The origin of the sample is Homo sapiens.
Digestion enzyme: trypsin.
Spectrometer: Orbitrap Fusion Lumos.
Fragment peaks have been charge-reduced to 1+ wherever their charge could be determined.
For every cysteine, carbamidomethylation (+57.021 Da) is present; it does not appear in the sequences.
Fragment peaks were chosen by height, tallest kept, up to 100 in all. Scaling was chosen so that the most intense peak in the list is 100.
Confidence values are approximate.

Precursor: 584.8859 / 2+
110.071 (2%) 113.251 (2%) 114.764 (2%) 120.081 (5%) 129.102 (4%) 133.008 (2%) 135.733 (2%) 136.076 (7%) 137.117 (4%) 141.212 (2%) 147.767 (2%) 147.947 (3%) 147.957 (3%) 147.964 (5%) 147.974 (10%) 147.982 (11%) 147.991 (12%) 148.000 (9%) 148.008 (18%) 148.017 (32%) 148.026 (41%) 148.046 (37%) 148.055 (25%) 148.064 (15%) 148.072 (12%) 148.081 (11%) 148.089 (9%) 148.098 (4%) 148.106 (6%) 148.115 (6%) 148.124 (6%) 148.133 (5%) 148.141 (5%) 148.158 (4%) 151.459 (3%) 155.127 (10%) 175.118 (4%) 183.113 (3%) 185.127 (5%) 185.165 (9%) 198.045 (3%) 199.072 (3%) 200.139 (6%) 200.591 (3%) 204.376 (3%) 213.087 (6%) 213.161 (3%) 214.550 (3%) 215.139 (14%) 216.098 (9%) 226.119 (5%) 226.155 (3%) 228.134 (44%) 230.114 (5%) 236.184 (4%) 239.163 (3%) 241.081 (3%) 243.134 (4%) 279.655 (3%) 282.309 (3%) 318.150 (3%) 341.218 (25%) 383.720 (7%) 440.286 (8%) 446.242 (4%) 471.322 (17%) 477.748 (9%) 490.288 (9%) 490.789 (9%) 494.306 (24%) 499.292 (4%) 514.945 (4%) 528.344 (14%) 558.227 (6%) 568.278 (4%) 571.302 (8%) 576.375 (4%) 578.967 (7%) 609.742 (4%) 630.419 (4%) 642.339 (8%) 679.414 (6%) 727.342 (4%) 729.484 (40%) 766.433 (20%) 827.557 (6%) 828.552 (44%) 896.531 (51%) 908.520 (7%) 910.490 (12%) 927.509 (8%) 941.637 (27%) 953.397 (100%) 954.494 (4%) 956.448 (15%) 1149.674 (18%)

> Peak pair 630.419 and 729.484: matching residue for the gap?
The separation is 99.065, consistent with valine (V) at residue mass 99.068.

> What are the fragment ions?
| m/z | ion |
|---|---|
| 155.127 | y1 |
| 494.306 | y4 |
| 630.419 | y5 |
| 729.484 | y6 |
| 828.552 | y7 |
| 941.637 | y8 |
| 471.322 | y8++ |
| 528.344 | y9++ |
| 228.134 | b2 |
| 341.218 | b3 |
| 440.286 | b4 |
| 137.117 | y1-H2O |
| 200.139 | a2 |
| 576.375 | parent-NH3++ |

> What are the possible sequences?
LNLVVK(+8)PLEK(+8)
How sure: 0.99

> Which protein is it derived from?
Ubiquitin-like protein 4A (UBL4A, P11441), residues 67 to 76.

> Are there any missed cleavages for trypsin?
No missed cleavages.

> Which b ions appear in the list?
b2, b3 and b4.